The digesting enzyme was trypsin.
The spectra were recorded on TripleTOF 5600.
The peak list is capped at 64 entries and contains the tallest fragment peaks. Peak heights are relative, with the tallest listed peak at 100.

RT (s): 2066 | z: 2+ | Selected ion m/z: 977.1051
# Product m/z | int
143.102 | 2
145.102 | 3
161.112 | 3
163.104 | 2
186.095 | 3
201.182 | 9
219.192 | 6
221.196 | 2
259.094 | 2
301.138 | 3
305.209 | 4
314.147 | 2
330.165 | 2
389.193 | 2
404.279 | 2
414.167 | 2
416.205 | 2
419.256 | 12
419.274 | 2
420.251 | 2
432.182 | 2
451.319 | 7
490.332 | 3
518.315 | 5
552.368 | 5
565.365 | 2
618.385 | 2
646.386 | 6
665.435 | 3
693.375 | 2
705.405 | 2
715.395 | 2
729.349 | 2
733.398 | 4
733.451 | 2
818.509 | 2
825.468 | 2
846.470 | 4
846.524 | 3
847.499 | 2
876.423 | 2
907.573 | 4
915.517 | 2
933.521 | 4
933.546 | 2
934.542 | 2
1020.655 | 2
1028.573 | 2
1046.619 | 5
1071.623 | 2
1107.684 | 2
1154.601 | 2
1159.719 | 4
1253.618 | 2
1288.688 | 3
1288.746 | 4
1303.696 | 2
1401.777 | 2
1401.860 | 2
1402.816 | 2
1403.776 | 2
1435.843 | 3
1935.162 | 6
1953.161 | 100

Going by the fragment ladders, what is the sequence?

The precursor at m/z 977.1051 with charge 2+ has a neutral mass of 1952.196 Da.

y-ion ladder, read starting at the C-terminus, from H2O plus a proton (19.018):
y1 451.319: +432.301 = K(+304.21)
y2 552.368: +101.049 = T
y ion 907.573: +355.205 = residues left unassigned
y ion 1020.655: +113.082 = L/I
y ion 1107.684: +87.029 = S
y ion 1435.843: +328.159 = residues left unassigned
Beyond the last y ion, up to the whole peptide (MH+): 517.36 = residues left unassigned

The b series goes from the N-terminus, and its starting value is a proton (1.007):
b1 419.256: +418.249 = N with the terminal +304.21
b2 518.315: +99.059 = V
b3 646.386: +128.071 = Q
b ion 933.521: +287.135 = a gap that fits M + R, or T + W (order open)
b ion 1046.619: +113.098 = L/I
b ion 1159.719: +113.100 = L/I
b ion 1288.746: +129.027 = E
Remainder from the last b ion to MH+ minus water: 646.45 = residues left unassigned

Joining the ladders at b 646.386 and y 1107.684: 200.14 = residues left unassigned
Joining the ladders at b 1288.746 and y 552.368: 113.10 = L/I

These steps get as far as (+304.21)-NVQ[gap 200.14]SLLELTK(+304.21), leaving the gaps open. L = Leu or Ile.

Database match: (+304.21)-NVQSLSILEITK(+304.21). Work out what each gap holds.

Gap 200.14 -> SL (200.116)
Its calculated mass is 1952.177 Da, and the precursor gives 1952.196.

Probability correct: 99%
Ion assignments: 419.26: b_1+, 451.32: y_1+, 646.39: b_3+, 518.32: b_2+, 552.37: y_2+, 1046.62: b_7+, 1159.72: b_8+, 1288.75: b_9+, 907.57: y_5+, 933.52: b_6+, 490.33: a_2+, 1435.84: y_10+, 1107.68: y_7+, 1020.66: y_6+, 618.39: a_3+, 915.52: b_6-H2O+, 715.40: b_4-H2O+